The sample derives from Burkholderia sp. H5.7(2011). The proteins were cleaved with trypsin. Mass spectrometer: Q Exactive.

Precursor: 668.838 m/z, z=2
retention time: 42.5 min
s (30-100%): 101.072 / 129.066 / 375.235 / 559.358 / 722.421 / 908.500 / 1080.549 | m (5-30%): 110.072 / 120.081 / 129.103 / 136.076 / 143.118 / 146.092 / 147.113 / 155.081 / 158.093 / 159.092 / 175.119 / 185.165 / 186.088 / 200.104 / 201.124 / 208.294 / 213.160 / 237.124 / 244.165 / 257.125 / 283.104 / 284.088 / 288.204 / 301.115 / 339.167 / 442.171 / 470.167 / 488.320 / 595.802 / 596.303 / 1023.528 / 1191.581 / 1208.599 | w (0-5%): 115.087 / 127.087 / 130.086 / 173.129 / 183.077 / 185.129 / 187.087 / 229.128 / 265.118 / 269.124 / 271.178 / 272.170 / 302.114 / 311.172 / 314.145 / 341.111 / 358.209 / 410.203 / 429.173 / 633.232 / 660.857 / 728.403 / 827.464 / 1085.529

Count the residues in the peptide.
The peptide is 12 residues long.

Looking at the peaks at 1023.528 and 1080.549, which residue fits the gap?
The residue matching the gap of 57.021 is glycine (G), residue mass 57.021.

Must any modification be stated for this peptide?
No modification to report.

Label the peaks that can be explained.
y1+ at 175.119, y2+ at 288.204, y3+ at 375.235, y4+ at 488.320, y5+ at 559.358, y6+ at 722.421, y7+ at 908.500, y8+ at 1023.528, y9+ at 1080.549, y10+ at 1208.599, b2+ at 129.066, b3+ at 257.125, b4+ at 314.145, b5+ at 429.173, y1-NH3+ at 158.093, y2-NH3+ at 271.178, y3-NH3+ at 358.209, y10-NH3+ at 1191.581, y10-H2O++ at 595.802, a2+ at 101.072, a3+ at 229.128, internal LS-CO at 173.129, internal AL at 185.129, internal QG at 186.088, internal AQ at 200.104, internal LS at 201.124, internal QGD at 301.115, internal DW at 302.114, immonium Y at 136.076, immonium W at 159.092, y10-H2O++ iso1 at 596.303

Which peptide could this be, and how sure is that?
{"GAQGDWYALSLR": "99%"}